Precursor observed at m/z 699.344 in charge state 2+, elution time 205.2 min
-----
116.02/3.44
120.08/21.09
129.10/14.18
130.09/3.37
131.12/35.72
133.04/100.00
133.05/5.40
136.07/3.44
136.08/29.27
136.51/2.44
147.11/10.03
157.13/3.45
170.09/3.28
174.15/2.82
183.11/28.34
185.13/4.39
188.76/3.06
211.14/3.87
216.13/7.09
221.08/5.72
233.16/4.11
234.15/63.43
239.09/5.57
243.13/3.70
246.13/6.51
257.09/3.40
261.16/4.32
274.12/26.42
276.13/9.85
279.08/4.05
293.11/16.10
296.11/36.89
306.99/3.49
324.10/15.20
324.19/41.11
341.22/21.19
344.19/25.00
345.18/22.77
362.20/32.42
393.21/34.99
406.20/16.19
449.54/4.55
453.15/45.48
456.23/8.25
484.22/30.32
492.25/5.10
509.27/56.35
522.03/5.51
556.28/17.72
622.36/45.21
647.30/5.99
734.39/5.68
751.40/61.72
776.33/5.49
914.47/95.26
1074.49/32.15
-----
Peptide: [Gln->pyro-Glu]-QVLC[Carbamidomethyl]YELFQSK (prob. 0.99)
Mods: cyclisation to pyroglutamate on the N-terminus and carbamidomethylation on C4
Chemical formula: C64H96N14O19S
Monoisotopic mass: 1396.6697 Da
Intensity explained: 83%
Backbone bonds with an ion: 8 of 10
From protein: Serine/threonine-protein kinase MRCK alpha (CDC42BPA, Q5VT25)
Organism: Homo sapiens
Annotation: y1 +K at 147.11; y2 +S at 234.15; y3 +Q at 362.20; y4 +F at 509.27; y5 +L at 622.36; y6 +E at 751.40; y7 +Y at 914.47; y8 +C[Carbamidomethyl] at 1074.49; b3 +[Gln->pyro-Glu]-QVL at 324.19; b4 +C[Carbamidomethyl] at 484.22; b6 +YE at 776.33; y1-H2O at 129.10; y1-NH3 at 130.09; y2-H2O at 216.13; y3-H2O at 344.19; y3-NH3 at 345.18; y4-NH3 at 492.25; a2 at 183.11; a4 at 456.23; int LF-CO at 233.16; int EL at 243.13; int LC[Carbamidomethyl]-CO at 246.13; int LF at 261.16; int LC[Carbamidomethyl] at 274.12; int FQ at 276.13; int YE at 293.11; int C[Carbamidomethyl]Y-CO at 296.11; int C[Carbamidomethyl]Y at 324.10; int YEL at 406.20; int C[Carbamidomethyl]YE at 453.15; imm. F at 120.08; imm. C(cam) at 133.04; imm. Y at 136.08

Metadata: Biological source: Homo sapiens. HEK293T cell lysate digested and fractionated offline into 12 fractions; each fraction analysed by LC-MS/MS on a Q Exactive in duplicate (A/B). Sample details: strain: HEK293T; material: cells; method: Q Exactive, data-dependent MS/MS. Digestion of the proteins employed trypsin. Fragmentation used: HCD.